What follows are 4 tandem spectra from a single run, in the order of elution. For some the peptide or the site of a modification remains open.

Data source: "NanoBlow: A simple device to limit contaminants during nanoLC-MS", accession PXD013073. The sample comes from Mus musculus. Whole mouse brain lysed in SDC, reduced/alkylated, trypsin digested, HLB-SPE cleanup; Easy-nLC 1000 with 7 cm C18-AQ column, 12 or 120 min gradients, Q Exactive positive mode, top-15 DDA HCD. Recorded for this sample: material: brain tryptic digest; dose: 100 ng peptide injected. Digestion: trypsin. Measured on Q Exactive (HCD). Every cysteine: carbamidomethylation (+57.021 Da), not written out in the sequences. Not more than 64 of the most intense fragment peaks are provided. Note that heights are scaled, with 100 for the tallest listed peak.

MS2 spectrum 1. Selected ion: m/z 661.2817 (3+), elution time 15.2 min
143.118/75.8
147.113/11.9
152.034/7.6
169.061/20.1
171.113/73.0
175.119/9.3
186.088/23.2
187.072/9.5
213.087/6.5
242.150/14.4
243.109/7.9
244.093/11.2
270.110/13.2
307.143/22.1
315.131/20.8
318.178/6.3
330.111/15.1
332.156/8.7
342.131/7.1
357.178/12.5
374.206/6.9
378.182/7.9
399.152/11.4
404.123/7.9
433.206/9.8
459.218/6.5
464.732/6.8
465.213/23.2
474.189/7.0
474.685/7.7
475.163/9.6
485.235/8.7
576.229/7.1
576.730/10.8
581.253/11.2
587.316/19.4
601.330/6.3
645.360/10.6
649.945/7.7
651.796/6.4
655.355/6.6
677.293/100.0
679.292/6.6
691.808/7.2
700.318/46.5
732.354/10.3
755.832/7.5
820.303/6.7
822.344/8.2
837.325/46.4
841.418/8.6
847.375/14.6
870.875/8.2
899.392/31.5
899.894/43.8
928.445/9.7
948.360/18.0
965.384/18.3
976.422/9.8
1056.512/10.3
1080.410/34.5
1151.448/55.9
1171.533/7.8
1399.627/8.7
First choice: unassigned

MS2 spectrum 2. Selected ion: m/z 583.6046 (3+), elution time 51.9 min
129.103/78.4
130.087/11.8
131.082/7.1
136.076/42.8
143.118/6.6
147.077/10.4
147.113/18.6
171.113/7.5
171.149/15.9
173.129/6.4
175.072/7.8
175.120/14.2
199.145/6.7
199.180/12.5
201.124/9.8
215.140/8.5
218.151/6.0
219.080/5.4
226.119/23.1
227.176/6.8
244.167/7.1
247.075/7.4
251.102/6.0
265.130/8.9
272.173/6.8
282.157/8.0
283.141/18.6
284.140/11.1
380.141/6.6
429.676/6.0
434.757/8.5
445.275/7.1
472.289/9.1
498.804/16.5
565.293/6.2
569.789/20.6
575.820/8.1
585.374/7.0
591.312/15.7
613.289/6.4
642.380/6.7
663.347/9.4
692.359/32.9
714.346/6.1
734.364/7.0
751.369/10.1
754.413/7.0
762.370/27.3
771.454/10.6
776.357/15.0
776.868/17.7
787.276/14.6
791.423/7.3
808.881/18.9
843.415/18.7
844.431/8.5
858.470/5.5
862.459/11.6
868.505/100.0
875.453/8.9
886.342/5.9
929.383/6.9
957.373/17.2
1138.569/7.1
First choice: MDENEFVAVTSTNAAK and a sodium ion in place of a proton (+21.982 Da), position not fixed by the fragments
Reliability: 40%
Fragment annotation:
129.103/78.4 (y1-18)
130.087/11.8 (y1-17)
131.082/7.1 (n/a)
136.076/42.8 (n/a)
143.118/6.6 (n/a)
147.077/10.4 (n/a)
147.113/18.6 (y1)
171.113/7.5 (n/a)
171.149/15.9 (n/a)
173.129/6.4 (n/a)
175.072/7.8 (n/a)
175.120/14.2 (n/a)
199.145/6.7 (n/a)
199.180/12.5 (n/a)
201.124/9.8 (y2-17)
215.140/8.5 (n/a)
218.151/6.0 (y2)
219.080/5.4 (a2)
226.119/23.1 (n/a)
227.176/6.8 (n/a)
244.167/7.1 (n/a)
247.075/7.4 (b2)
251.102/6.0 (n/a)
265.130/8.9 (n/a)
272.173/6.8 (n/a)
282.157/8.0 (n/a)
283.141/18.6 (n/a)
284.140/11.1 (n/a)
380.141/6.6 (n/a)
429.676/6.0 (n/a)
434.757/8.5 (n/a)
445.275/7.1 (n/a)
472.289/9.1 (n/a)
498.804/16.5 (n/a)
565.293/6.2 (n/a)
569.789/20.6 (n/a)
575.820/8.1 (n/a)
585.374/7.0 (n/a)
591.312/15.7 (y6)
613.289/6.4 (n/a)
642.380/6.7 (n/a)
663.347/9.4 (n/a)
692.359/32.9 (y7)
714.346/6.1 (n/a)
734.364/7.0 (n/a)
751.369/10.1 (n/a)
754.413/7.0 (n/a)
762.370/27.3 (n/a)
771.454/10.6 (n/a)
776.357/15.0 (n/a)
776.868/17.7 (n/a)
787.276/14.6 (n/a)
791.423/7.3 (y8)
808.881/18.9 (n/a)
843.415/18.7 (n/a)
844.431/8.5 (n/a)
858.470/5.5 (n/a)
862.459/11.6 (y9)
868.505/100.0 (n/a)
875.453/8.9 (n/a)
886.342/5.9 (n/a)
929.383/6.9 (n/a)
957.373/17.2 (n/a)
1138.569/7.1 (n/a)

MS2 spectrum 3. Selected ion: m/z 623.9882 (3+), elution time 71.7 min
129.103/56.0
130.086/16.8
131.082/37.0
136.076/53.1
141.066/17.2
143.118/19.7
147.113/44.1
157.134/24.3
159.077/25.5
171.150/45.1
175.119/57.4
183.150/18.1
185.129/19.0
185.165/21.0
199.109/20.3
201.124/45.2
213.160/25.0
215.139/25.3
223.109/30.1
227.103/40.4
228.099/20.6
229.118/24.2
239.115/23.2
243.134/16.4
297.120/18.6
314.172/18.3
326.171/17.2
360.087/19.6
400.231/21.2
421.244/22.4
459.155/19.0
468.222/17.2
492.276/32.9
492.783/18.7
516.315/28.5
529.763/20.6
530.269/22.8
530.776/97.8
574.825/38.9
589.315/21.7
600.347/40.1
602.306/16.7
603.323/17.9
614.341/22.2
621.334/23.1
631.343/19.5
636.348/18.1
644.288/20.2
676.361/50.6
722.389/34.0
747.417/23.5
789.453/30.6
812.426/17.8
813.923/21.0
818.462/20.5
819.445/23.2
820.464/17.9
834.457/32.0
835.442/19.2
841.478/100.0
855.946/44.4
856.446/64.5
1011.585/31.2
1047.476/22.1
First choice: GTSYQSPHGIPIDLLDR with an M+1 precursor
Reliability: 90%
Fragment annotation:
129.103/56.0 (n/a)
130.086/16.8 (n/a)
131.082/37.0 (a2)
136.076/53.1 (imm. Y)
141.066/17.2 (b2-18)
143.118/19.7 (n/a)
147.113/44.1 (n/a)
157.134/24.3 (n/a)
159.077/25.5 (b2)
171.150/45.1 (n/a)
175.119/57.4 (y1)
183.150/18.1 (n/a)
185.129/19.0 (n/a)
185.165/21.0 (n/a)
199.109/20.3 (n/a)
201.124/45.2 (n/a)
213.160/25.0 (n/a)
215.139/25.3 (n/a)
223.109/30.1 (n/a)
227.103/40.4 (n/a)
228.099/20.6 (b3-18)
229.118/24.2 (n/a)
239.115/23.2 (n/a)
243.134/16.4 (n/a)
297.120/18.6 (n/a)
314.172/18.3 (n/a)
326.171/17.2 (internal PID)
360.087/19.6 (n/a)
400.231/21.2 (n/a)
421.244/22.4 (y7^2+)
459.155/19.0 (n/a)
468.222/17.2 (n/a)
492.276/32.9 (n/a)
492.783/18.7 (n/a)
516.315/28.5 (y4)
529.763/20.6 (n/a)
530.269/22.8 (n/a)
530.776/97.8 (n/a)
574.825/38.9 (y10^2+)
589.315/21.7 (n/a)
600.347/40.1 (n/a)
602.306/16.7 (n/a)
603.323/17.9 (n/a)
614.341/22.2 (y11-18^2+)
621.334/23.1 (n/a)
631.343/19.5 (y5)
636.348/18.1 (n/a)
644.288/20.2 (n/a)
676.361/50.6 (n/a)
722.389/34.0 (y13-17^2+)
747.417/23.5 (n/a)
789.453/30.6 (n/a)
812.426/17.8 (y14^2+)
813.923/21.0 (n/a)
818.462/20.5 (n/a)
819.445/23.2 (n/a)
820.464/17.9 (n/a)
834.457/32.0 (n/a)
835.442/19.2 (n/a)
841.478/100.0 (y7)
855.946/44.4 (y15^2+)
856.446/64.5 (y15^2+ isotope)
1011.585/31.2 (y9)
1047.476/22.1 (n/a)

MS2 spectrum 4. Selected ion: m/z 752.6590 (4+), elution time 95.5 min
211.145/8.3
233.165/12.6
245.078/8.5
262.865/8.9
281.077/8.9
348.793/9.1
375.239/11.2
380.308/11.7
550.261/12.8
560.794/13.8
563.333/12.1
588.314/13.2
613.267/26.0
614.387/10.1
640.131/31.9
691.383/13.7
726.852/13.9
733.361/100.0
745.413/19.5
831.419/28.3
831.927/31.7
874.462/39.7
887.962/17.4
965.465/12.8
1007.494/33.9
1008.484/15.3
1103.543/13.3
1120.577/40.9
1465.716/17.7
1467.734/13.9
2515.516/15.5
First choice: HIAQLAGNSDLILPVPAFN(-nh3)VINGGSHAGNK
Reliability: 10%
Not ruled out: HIAQLAGNSDLILPVPAFNVINGGSHAGN(-nh3)K (10%); HIAQLAGNSDLILPVPAFNVIN(-nh3)GGSHAGNK (10%)
Same sequence; the site is what is uncertain.
Fragment annotation, taking the likeliest candidate:
211.145/8.3 (internal LP)
233.165/12.6 (n/a)
245.078/8.5 (n/a)
262.865/8.9 (n/a)
281.077/8.9 (n/a)
348.793/9.1 (n/a)
375.239/11.2 (n/a)
380.308/11.7 (n/a)
550.261/12.8 (n/a)
560.794/13.8 (b11^2+)
563.333/12.1 (b5)
588.314/13.2 (n/a)
613.267/26.0 (n/a)
614.387/10.1 (n/a)
640.131/31.9 (n/a)
691.383/13.7 (b7)
726.852/13.9 (n/a)
733.361/100.0 (y15^2+)
745.413/19.5 (n/a)
831.419/28.3 (y17^2+)
831.927/31.7 (y17^2+ isotope)
874.462/39.7 (b9-18)
887.962/17.4 (y18^2+)
965.465/12.8 (n/a)
1007.494/33.9 (b10)
1008.484/15.3 (n/a)
1103.543/13.3 (b11-17)
1120.577/40.9 (b11)
1465.716/17.7 (y15)
1467.734/13.9 (n/a)
2515.516/15.5 (n/a)